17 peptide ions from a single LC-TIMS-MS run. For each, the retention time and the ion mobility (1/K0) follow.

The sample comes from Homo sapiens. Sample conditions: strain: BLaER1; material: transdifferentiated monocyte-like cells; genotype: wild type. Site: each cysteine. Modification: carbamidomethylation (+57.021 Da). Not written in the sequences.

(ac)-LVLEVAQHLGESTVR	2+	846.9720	74.2	1.130
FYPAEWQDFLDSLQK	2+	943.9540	90.3	1.105
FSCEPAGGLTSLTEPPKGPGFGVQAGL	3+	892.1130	81.9	0.961
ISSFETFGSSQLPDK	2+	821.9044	59.1	1.037
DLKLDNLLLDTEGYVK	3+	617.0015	84.3	0.877
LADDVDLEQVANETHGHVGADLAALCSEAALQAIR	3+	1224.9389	84.8	1.230
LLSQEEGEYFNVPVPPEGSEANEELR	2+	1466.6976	76.7	1.365
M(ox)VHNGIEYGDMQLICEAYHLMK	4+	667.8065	83.1	0.924
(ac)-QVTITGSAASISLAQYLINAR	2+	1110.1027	91.5	1.403
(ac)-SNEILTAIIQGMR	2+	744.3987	92.4	0.992
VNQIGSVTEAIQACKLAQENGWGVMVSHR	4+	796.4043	74.8	1.015
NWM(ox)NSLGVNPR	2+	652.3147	60.5	0.930
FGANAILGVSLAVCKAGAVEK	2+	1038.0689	75.2	1.323
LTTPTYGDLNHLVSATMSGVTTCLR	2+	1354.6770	87.3	1.393
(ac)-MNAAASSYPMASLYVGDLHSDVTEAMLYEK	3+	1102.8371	90.3	1.289
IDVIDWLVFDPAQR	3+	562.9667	92.6	0.850
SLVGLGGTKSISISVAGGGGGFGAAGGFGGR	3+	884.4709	75.4	1.192